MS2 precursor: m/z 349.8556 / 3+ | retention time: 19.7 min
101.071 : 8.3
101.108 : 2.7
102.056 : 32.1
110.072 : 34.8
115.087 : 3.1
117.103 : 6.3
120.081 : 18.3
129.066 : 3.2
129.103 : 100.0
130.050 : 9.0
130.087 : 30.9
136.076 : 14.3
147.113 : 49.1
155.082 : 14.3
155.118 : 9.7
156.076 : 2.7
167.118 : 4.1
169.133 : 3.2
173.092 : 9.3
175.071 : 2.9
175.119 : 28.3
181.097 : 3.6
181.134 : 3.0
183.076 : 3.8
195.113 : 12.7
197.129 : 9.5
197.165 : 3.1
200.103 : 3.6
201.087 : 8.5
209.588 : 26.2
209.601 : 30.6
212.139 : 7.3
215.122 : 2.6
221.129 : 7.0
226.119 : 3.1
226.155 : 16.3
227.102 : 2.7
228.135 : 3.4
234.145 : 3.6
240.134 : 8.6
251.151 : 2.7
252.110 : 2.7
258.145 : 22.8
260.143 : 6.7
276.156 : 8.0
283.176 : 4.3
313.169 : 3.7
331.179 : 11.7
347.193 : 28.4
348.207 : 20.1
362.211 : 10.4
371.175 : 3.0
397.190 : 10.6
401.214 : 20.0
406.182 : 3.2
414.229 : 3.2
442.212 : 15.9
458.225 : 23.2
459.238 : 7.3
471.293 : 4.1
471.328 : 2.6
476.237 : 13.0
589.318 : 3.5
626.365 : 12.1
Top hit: KMAQLEAEK
Match confidence: very strong, 99%
Mods: none | Chemical formula: C44H78N12O15S | Calculated monoisotopic mass: 1046.5430 Da | Intensity explained: 47% | Backbone bonds with an ion: 7 of 8 | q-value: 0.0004 | Observed mass: 1046.545 Da | Order not fixed by the main ion series: K1-M2
Assigned peaks:
| m/z | ion |
|---|---|
| 101.071 | imm. Q |
| 101.108 | a1 |
| 102.056 | imm. E |
| 129.103 | y1-H2O |
| 130.087 | y1-NH3 |
| 147.113 | y1 |
| 258.145 | y2-H2O |
| 260.143 | b2 |
| 276.156 | y2 |
| 313.169 | b3-H2O |
| 331.179 | b3 |
| 347.193 | y3 |
| 442.212 | b4-NH3 |
| 458.225 | y4-H2O |
| 459.238 | b4 |
| 476.237 | y4 |
| 589.318 | y5 |

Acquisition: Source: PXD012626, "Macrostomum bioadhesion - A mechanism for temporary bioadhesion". Taxon: Macrostomum lignano. Digestion protease: trypsin. For these measurements the instrument was Q Exactive and fragmentation was done by HCD.